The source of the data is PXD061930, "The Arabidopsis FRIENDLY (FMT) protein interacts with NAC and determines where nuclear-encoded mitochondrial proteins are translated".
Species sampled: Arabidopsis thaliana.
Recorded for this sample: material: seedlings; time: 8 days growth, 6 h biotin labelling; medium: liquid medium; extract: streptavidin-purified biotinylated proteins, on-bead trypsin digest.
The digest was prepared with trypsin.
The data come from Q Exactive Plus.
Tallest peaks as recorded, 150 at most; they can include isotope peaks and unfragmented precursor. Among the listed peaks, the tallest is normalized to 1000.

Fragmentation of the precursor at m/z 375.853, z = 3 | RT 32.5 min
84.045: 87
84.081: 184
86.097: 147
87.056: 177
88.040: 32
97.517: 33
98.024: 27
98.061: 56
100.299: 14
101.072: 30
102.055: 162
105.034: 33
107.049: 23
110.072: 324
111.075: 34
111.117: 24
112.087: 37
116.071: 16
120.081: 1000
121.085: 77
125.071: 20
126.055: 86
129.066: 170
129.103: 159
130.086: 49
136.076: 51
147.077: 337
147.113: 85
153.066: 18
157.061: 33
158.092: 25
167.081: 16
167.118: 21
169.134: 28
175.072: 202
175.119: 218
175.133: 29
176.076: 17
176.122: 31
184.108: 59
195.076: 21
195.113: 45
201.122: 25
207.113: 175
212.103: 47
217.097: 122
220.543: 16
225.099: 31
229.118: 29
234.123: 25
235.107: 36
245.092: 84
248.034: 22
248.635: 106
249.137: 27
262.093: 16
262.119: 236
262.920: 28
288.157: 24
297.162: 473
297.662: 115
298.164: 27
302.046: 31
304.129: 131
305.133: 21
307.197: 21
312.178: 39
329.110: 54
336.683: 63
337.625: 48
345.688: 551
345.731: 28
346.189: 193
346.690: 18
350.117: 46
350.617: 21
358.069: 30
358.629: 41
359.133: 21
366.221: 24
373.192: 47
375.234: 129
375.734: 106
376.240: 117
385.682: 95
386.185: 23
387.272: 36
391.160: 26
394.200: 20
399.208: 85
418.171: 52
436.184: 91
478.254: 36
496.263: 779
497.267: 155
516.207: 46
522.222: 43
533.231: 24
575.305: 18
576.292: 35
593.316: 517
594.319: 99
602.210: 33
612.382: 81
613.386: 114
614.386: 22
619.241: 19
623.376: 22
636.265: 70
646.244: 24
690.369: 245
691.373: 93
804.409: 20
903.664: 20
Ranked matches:
#1 SSFNPPPSHR, 99%
Theoretical neutral mass: 1124.5363 Da; Cleavages seen: 8 of 9; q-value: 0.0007; Neutral mass: 1124.537 Da; Order taken from the database: none
Labelled peaks: 87.056 is N immonium; 110.072 is H immonium; 111.075 is H immonium 13C; 112.087 is R-NH3 immonium; 120.081 is F immonium; 121.085 is F immonium 13C; 147.077 is a2; 157.061 is b2-H2O; 158.092 is y1-NH3; 167.118 is internal PP-CO; 175.072 is b2; 175.119 is y1; 176.076 is b2 13C; 176.122 is y1 13C; 184.108 is internal NP-CO; 195.113 is internal PP; 207.113 is internal SF-CO; 212.103 is internal NP; 217.097 is internal SF-H2O; 225.099 is internal SH; 234.123 is internal FN-CO; 235.107 is internal SF; 248.635 is y4 2+; 249.137 is y4 2+ 13C; 262.119 is internal FN; 288.157 is y5-H2O 2+; 297.162 is y5 2+; 297.662 is y5 2+ 13C; 298.164 is y5 2+ 13C2; 304.129 is b3-H2O; 305.133 is b3-H2O 13C; 312.178 is y2; 336.683 is y6-H2O 2+; 345.688 is y6 2+; 346.189 is y6 2+ 13C; 346.690 is y6 2+ 13C2; 394.200 is y7-NH3 2+; 399.208 is y3; 418.171 is b4-H2O; 436.184 is b4; 478.254 is y4-H2O; 496.263 is y4; 497.267 is y4 13C; 516.207 is b5-NH3; 533.231 is b5; 575.305 is y5-H2O; 576.292 is y5-NH3; 593.316 is y5; 594.319 is y5 13C; 690.369 is y6; 691.373 is y6 13C; 804.409 is y7